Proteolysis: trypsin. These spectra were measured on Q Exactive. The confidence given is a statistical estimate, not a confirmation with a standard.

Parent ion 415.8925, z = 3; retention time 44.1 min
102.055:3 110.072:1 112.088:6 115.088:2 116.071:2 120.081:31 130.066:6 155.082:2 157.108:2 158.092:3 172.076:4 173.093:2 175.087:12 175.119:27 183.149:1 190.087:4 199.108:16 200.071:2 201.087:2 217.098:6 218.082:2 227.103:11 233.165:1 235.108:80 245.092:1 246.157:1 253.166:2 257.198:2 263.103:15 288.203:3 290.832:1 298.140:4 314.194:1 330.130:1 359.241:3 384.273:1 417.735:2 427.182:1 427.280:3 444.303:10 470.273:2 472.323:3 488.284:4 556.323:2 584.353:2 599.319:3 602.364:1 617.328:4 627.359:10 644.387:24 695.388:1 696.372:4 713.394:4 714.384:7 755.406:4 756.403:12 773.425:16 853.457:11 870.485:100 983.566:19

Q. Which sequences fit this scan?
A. DFLPEAEIRR (confident)

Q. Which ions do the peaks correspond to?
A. imm(E) = 102.055 | imm(R-NH3) = 112.088 | imm(F) = 120.081 | y1-H2O = 157.108 | y1-NH3 = 158.092 | internal-EA-CO = 173.093 | y1 = 175.119 | internal-PE-CO = 199.108 | internal-EA = 201.087 | internal-PE = 227.103 | a2 = 235.108 | b2-H2O = 245.092 | b2 = 263.103 | y7+++ = 290.832 | internal-PEA = 298.140 | y2-NH3 = 314.194 | internal-EAE = 330.130 | internal-PEAE = 427.182 | y3-NH3 = 427.280 | y3 = 444.303 | internal-AEIR = 470.273 | y4-NH3 = 556.323 | y5-NH3 = 627.359 | y5 = 644.387 | internal-PEAEIR = 696.372 | y6-H2O = 755.406 | y6-NH3 = 756.403 | y6 = 773.425 | y7-NH3 = 853.457 | y7 = 870.485 | y8 = 983.566